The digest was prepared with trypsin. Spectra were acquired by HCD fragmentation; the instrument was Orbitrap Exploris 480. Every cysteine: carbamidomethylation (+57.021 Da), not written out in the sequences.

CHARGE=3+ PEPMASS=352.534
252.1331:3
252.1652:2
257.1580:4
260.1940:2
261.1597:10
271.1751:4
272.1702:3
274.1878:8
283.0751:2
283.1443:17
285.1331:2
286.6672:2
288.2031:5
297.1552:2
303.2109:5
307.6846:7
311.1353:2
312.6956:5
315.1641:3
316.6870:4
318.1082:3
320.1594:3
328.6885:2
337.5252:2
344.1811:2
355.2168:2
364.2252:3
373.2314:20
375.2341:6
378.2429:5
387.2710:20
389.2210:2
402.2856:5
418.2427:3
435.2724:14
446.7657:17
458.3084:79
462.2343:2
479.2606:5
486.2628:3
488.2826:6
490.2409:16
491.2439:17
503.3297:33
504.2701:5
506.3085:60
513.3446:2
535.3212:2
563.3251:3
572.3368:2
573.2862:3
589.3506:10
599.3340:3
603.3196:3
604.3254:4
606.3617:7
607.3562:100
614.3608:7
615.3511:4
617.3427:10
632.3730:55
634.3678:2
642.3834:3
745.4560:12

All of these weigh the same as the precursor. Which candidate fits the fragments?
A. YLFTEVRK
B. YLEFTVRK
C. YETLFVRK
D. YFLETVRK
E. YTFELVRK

It is D, YFLETVRK. The b and y ion matches total 5 for A, 5 for B, 3 for C, 10 for D and 3 for E.

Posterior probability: 99%
Labelled peaks:
- y2, 303.21
- y3, 402.29
- y4, 503.33
- y4 2+, 252.17
- y5, 632.37
- y5 2+, 316.69
- y6, 745.46
- y6 2+, 373.23
- y7 2+, 446.77
- b2, 311.14
- y5-H2O, 614.36
- y5-NH3, 615.35
- y5-H2O 2+, 307.68
- y6-H2O 2+, 364.23
- a2, 283.14
- int LET, 344.18
- int ETVR, 486.26